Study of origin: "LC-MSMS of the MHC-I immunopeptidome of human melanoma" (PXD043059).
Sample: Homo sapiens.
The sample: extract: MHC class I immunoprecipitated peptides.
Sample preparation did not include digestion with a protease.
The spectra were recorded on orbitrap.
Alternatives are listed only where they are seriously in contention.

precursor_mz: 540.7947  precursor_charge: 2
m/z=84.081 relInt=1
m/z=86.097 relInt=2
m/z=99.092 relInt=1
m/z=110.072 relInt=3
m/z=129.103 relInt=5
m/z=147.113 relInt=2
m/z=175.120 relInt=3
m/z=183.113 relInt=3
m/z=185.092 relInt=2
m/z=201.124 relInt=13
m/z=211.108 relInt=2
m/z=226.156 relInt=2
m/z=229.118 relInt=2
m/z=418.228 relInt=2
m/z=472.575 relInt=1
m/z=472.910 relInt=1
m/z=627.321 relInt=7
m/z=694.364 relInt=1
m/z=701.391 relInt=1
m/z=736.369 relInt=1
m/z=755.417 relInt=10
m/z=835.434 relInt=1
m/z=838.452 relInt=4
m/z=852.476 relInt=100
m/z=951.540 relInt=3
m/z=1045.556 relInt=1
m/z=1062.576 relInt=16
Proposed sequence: ELHQNVNVK
Certainty: probable, 90%
Competing matches: none close
Modifications: none | Chemical formula: C46H77N15O15 | Monoisotopic mass: 1079.5724 Da | Intensity explained: 10% | Cleavages seen: 4 of 8 | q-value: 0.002 | Protein: Vacuolar protein sorting-associated protein 35 (VPS35, Q96QK1) | Residues: 288-296 | Observed mass: 1079.575 Da | Residues the ladder does not order: Q4-V8
Peak identities: 84.081 (imm(K-NH3)); 86.097 (imm(L/I)); 110.072 (imm(H)); 129.103 (y1-H2O); 147.113 (y1); 701.391 (y6); 838.452 (y7); 951.540 (y8)